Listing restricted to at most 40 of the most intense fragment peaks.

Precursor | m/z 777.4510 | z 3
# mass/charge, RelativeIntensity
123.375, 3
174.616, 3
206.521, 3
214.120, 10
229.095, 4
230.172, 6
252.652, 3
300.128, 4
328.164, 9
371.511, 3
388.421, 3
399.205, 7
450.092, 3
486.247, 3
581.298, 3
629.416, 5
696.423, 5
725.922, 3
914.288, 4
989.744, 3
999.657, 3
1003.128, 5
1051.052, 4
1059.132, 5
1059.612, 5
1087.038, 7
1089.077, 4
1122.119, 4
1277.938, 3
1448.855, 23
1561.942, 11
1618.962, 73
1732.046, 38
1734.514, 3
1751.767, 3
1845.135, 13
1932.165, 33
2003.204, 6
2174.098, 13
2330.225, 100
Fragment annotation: 214.120 [b2], 229.095 [NN internal], 230.172 [intact tag], 328.164 [b3], 399.205 [b4], 629.416 [y4], 696.423 [y10++], 999.657 [y7], 1059.132 [y18++], 1448.855 [y11], 1561.942 [y12], 1618.962 [y13], 1732.046 [y14], 1845.135 [y15], 1932.165 [y16], 2003.204 [y17]
Putative peptide: VNNASLIGLGYTQTLRPGVK[+229.1629] (prob. 0.99)
PTMs: a TMT 6/10/11-plex tag on K20 | Molecular formula: C101[13C]4H177N28[15N]O30 | Calculated monoisotopic mass: 2329.3321 Da | Precursor error: -0.4 ppm | Explained intensity: 57% | Bond coverage: 11 of 19 | From protein: Non-selective voltage-gated ion channel VDAC3 (Vdac3, Q60931) | Residues: 237-256 | Organism: Mus musculus

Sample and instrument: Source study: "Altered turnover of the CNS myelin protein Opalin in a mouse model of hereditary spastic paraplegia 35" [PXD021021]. Taxonomy: Mus musculus. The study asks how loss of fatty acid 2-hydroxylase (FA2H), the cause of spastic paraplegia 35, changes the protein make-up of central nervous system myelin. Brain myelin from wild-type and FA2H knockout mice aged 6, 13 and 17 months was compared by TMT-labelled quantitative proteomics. Sample conditions: material: brain myelin; mixed conditions: wild type and FA2H knockout at 6, 13 and 17 months. Protein digestion was performed with trypsin. Instrument: LTQ Orbitrap Velos. Note that fragments of known charge are reported as if singly charged.